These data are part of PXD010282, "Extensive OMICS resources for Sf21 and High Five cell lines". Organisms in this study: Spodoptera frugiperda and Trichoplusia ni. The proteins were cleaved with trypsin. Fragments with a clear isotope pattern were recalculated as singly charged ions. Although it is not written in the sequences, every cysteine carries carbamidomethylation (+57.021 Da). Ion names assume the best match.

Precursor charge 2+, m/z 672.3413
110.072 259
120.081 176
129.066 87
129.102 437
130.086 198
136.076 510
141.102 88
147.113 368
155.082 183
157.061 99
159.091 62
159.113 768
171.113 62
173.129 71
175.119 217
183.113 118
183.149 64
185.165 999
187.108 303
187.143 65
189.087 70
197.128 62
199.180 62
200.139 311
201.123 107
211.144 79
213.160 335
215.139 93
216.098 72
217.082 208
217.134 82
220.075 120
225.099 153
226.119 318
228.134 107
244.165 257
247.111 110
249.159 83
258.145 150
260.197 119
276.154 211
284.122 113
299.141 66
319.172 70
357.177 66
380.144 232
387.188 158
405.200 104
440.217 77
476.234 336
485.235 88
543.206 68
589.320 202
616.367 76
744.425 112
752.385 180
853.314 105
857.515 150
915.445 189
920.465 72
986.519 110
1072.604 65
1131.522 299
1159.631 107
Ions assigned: 147.113 -> y(1) | 276.154 -> y(2) | 405.200 -> y(3) | 476.234 -> y(4) | 589.320 -> y(5) | 752.385 -> y(6) | 915.445 -> y(7) | 1131.522 -> y(9) | 213.160 -> b(2) | 129.102 -> y(1)-H2O | 130.086 -> y(1)-NH3 | 258.145 -> y(2)-H2O | 387.188 -> y(3)-H2O | 185.165 -> a(2) | 380.144 -> internal-SEY | 440.217 -> internal-YYL | 543.206 -> internal-SEYY | 136.076 -> imm Y
Putative peptide: VLSEYYLAEEK - 99%
Modified residues: none
Mass error: +1.8 ppm
Matched intensity: 45%
Backbone bonds with an ion: 8 of 10
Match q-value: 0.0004
Precursor neutral mass: 1342.668 Da
Order not shown by the fragments: V1-L2, S3-E4